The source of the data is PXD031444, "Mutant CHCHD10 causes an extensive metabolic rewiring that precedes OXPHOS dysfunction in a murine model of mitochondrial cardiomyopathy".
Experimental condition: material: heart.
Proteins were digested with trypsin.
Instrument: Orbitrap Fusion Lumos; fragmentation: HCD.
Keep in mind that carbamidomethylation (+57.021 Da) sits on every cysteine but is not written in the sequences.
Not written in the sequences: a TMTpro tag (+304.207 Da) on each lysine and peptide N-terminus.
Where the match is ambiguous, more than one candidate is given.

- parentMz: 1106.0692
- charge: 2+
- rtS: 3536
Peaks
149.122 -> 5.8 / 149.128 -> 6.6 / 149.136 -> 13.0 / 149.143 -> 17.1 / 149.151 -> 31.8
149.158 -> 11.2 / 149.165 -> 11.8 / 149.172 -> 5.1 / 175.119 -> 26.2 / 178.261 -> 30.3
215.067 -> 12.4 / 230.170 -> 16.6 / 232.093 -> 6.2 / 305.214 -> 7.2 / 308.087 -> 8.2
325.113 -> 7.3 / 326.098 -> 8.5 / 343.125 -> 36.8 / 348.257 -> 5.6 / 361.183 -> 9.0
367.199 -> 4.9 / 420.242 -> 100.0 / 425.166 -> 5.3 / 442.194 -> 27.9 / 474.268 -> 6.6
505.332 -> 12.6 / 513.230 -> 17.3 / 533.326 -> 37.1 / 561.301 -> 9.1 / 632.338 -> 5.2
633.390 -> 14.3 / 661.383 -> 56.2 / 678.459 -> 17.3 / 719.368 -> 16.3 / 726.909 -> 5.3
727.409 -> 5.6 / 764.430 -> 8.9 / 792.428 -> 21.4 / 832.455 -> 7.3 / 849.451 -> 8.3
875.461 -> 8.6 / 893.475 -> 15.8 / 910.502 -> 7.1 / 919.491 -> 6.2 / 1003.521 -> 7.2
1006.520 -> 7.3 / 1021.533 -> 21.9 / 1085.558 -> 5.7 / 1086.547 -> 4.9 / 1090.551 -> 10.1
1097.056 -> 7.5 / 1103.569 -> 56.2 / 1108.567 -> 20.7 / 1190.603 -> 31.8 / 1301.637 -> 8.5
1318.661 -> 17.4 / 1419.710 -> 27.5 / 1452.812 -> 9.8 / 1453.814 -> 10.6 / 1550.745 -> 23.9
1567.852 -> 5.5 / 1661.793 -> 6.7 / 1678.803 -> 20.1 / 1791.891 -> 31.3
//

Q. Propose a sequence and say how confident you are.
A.
#1 DIQMTQSPSSLSASLGER, 99%

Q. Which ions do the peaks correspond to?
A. [(175.12, "y1"), (305.21, "tag ion"), (361.18, "y3"), (420.24, "b1"), (474.27, "y4"), (505.33, "a2"), (533.33, "b2"), (561.30, "y5"), (632.34, "y6"), (633.39, "a3"), (661.38, "b3"), (719.37, "y7"), (764.43, "a4"), (792.43, "b4"), (832.46, "y8"), (875.46, "b5-H2O"), (893.48, "b5"), (919.49, "y9"), (1003.52, "b6-H2O"), (1006.52, "y10"), (1021.53, "b6"), (1085.56, "y11-H2O"), (1086.55, "y11-NH3"), (1090.55, "b7-H2O"), (1097.06, "precursor-H2O++"), (1103.57, "y11"), (1108.57, "b7"), (1190.60, "y12"), (1301.64, "y13-NH3"), (1318.66, "y13"), (1419.71, "y14"), (1550.75, "y15"), (1661.79, "y16-NH3"), (1678.80, "y16"), (1791.89, "y17")]

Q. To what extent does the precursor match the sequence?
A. That is an error of +2.9 ppm, since the calculated m/z is 1106.0660.

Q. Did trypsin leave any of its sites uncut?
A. None were missed.